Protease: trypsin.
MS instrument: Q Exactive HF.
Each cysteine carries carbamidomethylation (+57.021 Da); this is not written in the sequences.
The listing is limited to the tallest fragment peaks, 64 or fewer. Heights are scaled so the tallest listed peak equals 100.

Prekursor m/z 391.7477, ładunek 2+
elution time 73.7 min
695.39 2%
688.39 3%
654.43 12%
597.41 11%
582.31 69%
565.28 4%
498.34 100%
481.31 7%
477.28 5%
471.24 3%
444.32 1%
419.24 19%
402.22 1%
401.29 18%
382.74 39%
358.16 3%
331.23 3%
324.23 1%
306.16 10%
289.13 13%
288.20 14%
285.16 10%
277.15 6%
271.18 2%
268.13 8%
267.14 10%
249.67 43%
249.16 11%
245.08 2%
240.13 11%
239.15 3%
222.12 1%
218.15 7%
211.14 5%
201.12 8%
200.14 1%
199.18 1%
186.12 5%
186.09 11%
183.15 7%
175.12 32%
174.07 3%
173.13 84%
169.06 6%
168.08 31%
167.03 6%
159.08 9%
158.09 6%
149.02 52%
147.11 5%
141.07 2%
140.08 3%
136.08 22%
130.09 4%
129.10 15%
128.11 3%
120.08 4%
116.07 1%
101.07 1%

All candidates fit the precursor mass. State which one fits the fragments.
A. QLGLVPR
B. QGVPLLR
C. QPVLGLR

B, i.e. QGVPLLR. Number of matched b and y ions: 3 for A, 9 for B and 3 for C.

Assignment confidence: 99%
Peak assignments: 101.07: a1 | 158.09: a2 | 168.08: b2-H2O | 169.06: b2-NH3 | 175.12: y1 | 183.15: int(PL-CO) | 186.09: b2 | 211.14: int(PL) | 249.67: y4++ | 267.14: b3-H2O | 268.13: b3-NH3 | 271.18: y2-NH3 | 285.16: b3 | 288.20: y2 | 324.23: int(PLL) | 382.74: precursor-H2O++ | 401.29: y3 | 477.28: b5-H2O | 481.31: y4-NH3 | 498.34: y4 | 597.41: y5 | 654.43: y6